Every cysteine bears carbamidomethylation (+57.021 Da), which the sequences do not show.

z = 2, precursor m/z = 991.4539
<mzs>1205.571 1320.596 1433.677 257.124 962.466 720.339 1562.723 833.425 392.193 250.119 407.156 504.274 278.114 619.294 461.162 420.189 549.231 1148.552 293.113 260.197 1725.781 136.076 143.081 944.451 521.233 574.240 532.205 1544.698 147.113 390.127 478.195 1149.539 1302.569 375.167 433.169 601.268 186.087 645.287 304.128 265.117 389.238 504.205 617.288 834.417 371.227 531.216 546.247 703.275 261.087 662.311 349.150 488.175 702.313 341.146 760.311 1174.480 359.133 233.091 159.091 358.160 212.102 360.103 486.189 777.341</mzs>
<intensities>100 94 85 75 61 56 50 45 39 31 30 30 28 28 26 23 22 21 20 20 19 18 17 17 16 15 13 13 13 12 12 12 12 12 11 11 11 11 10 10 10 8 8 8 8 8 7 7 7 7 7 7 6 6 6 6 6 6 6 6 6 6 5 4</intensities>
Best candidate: AANYELDGWELTDDEIK
Posterior probability: 0.99
Competing matches: none found
Mods: none | Calculated mass: 1980.8953 Da | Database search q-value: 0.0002 | Cleavage: one end was not made by the enzyme
Annotated peaks: imm. Y at 136.076, b2 at 143.081, y1 at 147.113, imm. W at 159.091, internal AN at 186.087, internal NY-CO at 250.119, b3 at 257.124, y2 at 260.197, internal YE-CO at 265.117, internal NY at 278.114, internal YE at 293.113, internal ANY at 349.150, internal ELD at 358.160, internal DGW at 359.133, internal DDE at 360.103, y3-H2O at 371.227, y3 at 389.238, a4 at 392.193, internal NYE at 407.156, b4 at 420.189, internal ANYE at 478.195, internal DGWE at 488.175, a5 at 521.233, b5-H2O at 531.216, b5-NH3 at 532.205, b5 at 549.231, y5 at 619.294, b6-NH3 at 645.287, b6 at 662.311, y6 at 720.339, b7-NH3 at 760.311, b7 at 777.341, y7 at 833.425, y8-H2O at 944.451, y8 at 962.466, y9 at 1148.552, y10 at 1205.571, y11 at 1320.596, y12 at 1433.677, y13-H2O at 1544.698, y13 at 1562.723, y14 at 1725.781

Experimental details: The sample was prepared from Verticillium dahliae JR2. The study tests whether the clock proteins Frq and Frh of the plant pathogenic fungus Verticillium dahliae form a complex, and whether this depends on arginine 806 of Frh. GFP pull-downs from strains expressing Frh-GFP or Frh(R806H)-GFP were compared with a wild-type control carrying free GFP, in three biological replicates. Recorded for this sample: strain: JR2; material: mycelium; medium: simulated xylem medium; time: 2 days; extract: GFP pull-down eluate. The protease used was trypsin. Measured on Q Exactive HF. Where isotope peaks gave a fragment's charge, it was converted to its singly charged m/z.